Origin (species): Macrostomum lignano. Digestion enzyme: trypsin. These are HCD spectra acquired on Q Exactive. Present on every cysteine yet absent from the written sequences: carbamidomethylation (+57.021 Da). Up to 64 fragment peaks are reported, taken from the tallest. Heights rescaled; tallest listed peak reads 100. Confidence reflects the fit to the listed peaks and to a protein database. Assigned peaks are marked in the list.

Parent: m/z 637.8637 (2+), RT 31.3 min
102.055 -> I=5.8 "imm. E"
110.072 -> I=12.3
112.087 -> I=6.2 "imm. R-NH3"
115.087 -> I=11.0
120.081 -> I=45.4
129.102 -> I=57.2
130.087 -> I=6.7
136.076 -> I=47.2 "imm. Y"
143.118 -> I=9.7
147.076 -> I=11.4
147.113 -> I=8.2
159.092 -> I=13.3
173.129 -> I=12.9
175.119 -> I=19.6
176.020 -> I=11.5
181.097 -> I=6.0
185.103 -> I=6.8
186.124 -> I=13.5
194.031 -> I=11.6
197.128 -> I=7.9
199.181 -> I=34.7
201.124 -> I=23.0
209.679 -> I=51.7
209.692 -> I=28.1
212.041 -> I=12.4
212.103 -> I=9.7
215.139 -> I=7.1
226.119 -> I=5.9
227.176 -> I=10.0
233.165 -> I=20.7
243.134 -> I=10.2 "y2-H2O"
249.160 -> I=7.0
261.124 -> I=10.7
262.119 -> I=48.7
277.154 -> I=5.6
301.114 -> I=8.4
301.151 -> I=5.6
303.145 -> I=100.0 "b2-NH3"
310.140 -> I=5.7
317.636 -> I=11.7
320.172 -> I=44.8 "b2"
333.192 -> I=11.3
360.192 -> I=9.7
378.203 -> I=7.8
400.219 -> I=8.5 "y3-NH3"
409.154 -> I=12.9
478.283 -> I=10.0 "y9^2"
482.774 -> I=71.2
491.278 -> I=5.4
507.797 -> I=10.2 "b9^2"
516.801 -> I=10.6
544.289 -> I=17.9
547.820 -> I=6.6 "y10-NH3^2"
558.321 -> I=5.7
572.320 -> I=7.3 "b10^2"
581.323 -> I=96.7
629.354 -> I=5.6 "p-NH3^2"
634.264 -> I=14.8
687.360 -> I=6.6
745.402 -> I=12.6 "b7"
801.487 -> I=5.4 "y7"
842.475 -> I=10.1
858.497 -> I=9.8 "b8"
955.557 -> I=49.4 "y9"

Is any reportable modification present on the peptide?
Modifications to report: none.

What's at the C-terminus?
Leucine or isoleucine, i.e. L/I.

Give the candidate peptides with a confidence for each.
{"YRPGTVALREI": "very high"}

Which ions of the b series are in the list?
b2, b7, b8, b9 and b10.

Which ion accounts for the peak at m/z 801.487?
You are looking at y7 at m/z 801.487, which corresponds to the last 7 residues (TVALREI), charge 1+.

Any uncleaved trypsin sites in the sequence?
Uncut after R9; total 1.

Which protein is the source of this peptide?
Histone H3 (BOX15_Mlig007297g1, A0A267ER72), residues 56 to 66; it is shared, with other genes numbering 2.